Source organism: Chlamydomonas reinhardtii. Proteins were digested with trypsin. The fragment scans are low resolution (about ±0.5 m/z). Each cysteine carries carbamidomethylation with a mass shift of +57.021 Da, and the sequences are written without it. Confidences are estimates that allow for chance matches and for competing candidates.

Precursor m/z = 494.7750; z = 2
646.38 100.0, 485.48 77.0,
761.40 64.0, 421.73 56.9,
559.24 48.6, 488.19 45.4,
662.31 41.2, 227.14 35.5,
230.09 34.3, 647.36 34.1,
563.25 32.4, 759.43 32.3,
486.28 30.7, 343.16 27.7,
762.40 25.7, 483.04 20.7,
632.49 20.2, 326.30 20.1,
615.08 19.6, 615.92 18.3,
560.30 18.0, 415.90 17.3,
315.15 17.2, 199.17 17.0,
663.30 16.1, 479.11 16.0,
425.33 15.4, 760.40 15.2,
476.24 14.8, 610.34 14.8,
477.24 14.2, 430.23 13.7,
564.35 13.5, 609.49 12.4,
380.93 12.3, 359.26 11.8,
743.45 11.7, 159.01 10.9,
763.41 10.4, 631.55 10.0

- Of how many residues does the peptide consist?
  The peptide has 10 residues.

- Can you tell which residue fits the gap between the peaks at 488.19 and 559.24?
  Spacing 71.05 -> alanine (A), residue mass 71.04.

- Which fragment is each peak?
  - 359.26: y3
- 488.19: y4
- 559.24: y5
- 646.38: y6
- 759.43: y7
- 415.90: y8 2+
- 159.01: b2
- 230.09: b3
- 343.16: b4
- 430.23: b5
- 743.45: b8
- 315.15: a4
- 485.48: parent-H2O 2+
- 560.30: y5 isotope
- 647.36: y6 isotope
- 760.40: y7 isotope

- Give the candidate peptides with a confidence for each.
  TGALSAELAR, probability 99%

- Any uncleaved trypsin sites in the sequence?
  Zero missed sites.